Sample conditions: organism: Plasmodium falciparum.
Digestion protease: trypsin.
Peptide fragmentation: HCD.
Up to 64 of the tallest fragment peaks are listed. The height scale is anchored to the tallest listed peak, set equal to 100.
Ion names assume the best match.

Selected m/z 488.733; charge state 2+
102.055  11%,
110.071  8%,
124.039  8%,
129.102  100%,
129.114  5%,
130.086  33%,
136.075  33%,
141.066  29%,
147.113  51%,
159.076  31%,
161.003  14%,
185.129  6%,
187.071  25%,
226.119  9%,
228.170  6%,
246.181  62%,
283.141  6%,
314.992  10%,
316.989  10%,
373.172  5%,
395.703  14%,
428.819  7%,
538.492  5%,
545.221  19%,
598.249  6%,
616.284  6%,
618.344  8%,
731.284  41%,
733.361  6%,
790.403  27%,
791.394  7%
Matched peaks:
mz,ion
102.06,imm(E)
129.10,y1-H2O
130.09,y1-NH3
147.11,y1
159.08,a2
187.07,b2
228.17,y2-H2O
246.18,y2
373.17,int DKE
395.70,y7^2+
598.25,b6-H2O
618.34,y5
731.28,b7
Best candidate: GEGDKEDVK
How sure: high, 99%
Elemental formula: C39H65N11O18
Share of listed intensity explained: 65%
Bonds covered: 4 of 8
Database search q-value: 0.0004
Observed mass: 975.451 Da
Order not shown by the fragments: G1-E2, G3-D4, K5-D7